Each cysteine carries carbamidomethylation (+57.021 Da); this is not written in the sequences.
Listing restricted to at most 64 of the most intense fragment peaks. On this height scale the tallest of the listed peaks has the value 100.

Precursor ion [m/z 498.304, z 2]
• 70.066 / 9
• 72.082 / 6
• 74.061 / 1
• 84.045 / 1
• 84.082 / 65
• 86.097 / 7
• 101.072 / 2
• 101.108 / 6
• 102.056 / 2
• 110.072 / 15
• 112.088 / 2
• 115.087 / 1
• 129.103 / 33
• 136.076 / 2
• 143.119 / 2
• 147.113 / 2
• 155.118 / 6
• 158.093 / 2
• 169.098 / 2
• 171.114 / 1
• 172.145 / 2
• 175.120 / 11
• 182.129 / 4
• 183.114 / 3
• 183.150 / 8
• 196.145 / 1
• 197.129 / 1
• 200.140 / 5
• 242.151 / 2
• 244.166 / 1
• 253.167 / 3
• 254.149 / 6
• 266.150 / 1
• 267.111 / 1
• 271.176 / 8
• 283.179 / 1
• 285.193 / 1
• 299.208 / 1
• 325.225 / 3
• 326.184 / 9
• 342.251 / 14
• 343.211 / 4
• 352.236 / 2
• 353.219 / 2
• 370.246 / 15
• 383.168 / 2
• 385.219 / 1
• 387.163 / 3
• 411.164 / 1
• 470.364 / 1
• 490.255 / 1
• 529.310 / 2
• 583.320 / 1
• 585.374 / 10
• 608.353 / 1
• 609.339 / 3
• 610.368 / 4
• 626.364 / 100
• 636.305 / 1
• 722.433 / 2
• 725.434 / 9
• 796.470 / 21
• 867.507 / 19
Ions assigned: y1 175.12 | y3 343.21 | y5 529.31 | y6 626.36 | y7 725.43 | y8 796.47 | y9 867.51 | b2 200.14 | b3 271.18 | b4 370.25 | y1-17 158.09 | y3-17 326.18 | y6-18 608.35 | y6-17 609.34 | b2-18 182.13 | b2-17 183.11 | b3-18 253.17 | b3-17 254.15 | b4-18 352.24 | b4-17 353.22 | a1 101.11 | a2 172.15 | a4 342.25 | int AV-28 143.12 | int PA 169.10 | int AV 171.11 | int VP 197.13 | int AAV 242.15 | immonium P 70.07 | immonium V 72.08 | immonium K-17 84.08 | immonium R-17 112.09
Possible peptides:
- KAAVPSVPAR - confident
Calculated monoisotopic mass: 994.5924 Da
Cleavages seen: 7 of 9
Taxon: Streptomyces rimosus

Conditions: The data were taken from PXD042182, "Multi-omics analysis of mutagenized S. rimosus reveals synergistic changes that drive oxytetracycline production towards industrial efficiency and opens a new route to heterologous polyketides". In terms of species, the sample is from Streptomyces rimosus subsp. rimosus. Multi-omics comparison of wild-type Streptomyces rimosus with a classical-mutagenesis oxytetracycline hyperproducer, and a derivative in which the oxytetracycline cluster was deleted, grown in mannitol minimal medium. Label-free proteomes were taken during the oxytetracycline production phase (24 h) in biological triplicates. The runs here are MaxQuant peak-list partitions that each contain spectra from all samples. The sample: material: cells. Digested with trypsin. The peptides were measured on Q Exactive HF. Multiply charged fragments may be listed at their singly charged m/z, since the data were charge-deconvoluted.